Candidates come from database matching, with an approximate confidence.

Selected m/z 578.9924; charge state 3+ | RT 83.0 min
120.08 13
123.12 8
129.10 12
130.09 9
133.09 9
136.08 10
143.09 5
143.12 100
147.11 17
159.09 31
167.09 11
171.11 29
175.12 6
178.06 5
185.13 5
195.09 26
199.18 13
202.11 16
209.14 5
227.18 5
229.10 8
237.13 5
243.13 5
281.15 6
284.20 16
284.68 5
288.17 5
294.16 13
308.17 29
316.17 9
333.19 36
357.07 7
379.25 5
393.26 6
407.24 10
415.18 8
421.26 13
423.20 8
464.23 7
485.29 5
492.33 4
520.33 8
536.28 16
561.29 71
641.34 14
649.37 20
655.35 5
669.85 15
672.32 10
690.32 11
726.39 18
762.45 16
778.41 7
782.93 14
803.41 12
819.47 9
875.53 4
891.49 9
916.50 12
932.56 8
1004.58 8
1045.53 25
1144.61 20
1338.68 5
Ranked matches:
- GLILGHVELLEPMWK [99%]
Modifications: none
Chemical formula: C82H131N19O20S
Mass error: +0.9 ppm
Share of listed intensity explained: 75%
Bond coverage: 12 of 14
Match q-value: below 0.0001
Source protein: Uncharacterized protein (Esi_0035_0114, D7FYW2)
Residues: 132-146
Measured neutral mass: 1733.955 Da
What each peak is:
143.12: a2
561.29: y4
333.19: y2
159.09: imm W
171.11: b2
308.17: int. LGH
195.09: int. GH
1045.53: y8
1144.61: y9
726.39: y12++
147.11: y1
284.20: b3
669.85: y11++
641.34: y10++
782.93: y13++
199.18: int. LI-CO
421.26: int. ILGH
294.16: int. GHV
916.50: y7
803.41: y6
129.10: y1-H2O
167.09: int. GH-CO
407.24: int. LGHV
672.32: y5-H2O
130.09: y1-NH3
316.17: y2-NH3
819.47: b8
423.20: int. GHVE
229.10: int. PM
415.18: int. PMW
932.56: b9
464.23: y3
281.15: y4++
227.18: int. LI
209.14: int. HV-CO
237.13: int. HV
243.13: int. EL
1338.68: y11

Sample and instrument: Sample species: Ectocarpus siliculosus. Experimental condition: strain: Ec32; material: histones from isolated nuclei; extract: acid-extracted histones, SDS-PAGE gel band, protease digest. The protease used was trypsin. Note that the data were acquired on Q Exactive HF-X with HCD fragmentation.